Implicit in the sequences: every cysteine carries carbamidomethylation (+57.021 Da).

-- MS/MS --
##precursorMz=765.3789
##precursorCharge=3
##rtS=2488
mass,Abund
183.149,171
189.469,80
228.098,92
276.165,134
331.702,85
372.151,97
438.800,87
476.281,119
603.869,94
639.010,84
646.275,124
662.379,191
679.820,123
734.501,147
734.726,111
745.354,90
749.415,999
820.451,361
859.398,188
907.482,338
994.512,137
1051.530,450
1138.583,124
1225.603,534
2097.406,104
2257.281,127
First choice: SASGSGAQVGGPISSGSSASSVTVTR
Match probability: 99%
PTMs: none
Error: +0.1 ppm
Explained intensity: 78%
Backbone bonds with an ion: 13 of 25
Species: Homo sapiens
Neutral mass: 2293.115 Da
Order not fixed by the main ion series: S1-Q8, P12-I13, S21-V22, T23-V24, T25-R26
Assignments: 228.098 b3-H2O; 276.165 y2; 331.702 y6++; 372.151 b5-H2O; 476.281 y4; 646.275 b8; 662.379 y6; 745.354 b9; 749.415 y7; 820.451 y8; 859.398 b11; 907.482 y9; 994.512 y10; 1051.530 y11; 1138.583 y12; 1225.603 y13

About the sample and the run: Species sampled: Homo sapiens. Experimental condition: strain: HCA2-hTert; material: primary fibroblasts; genotype: wild type; treatment: heavy SILAC labeling (13C6 Arg, 13C6 Lys); time: 4 days of labeling; medium: SILAC MEM with 15% dialyzed FBS; setting: confluent quiescent culture; fraction: 5. Which fragmentation method? HCD.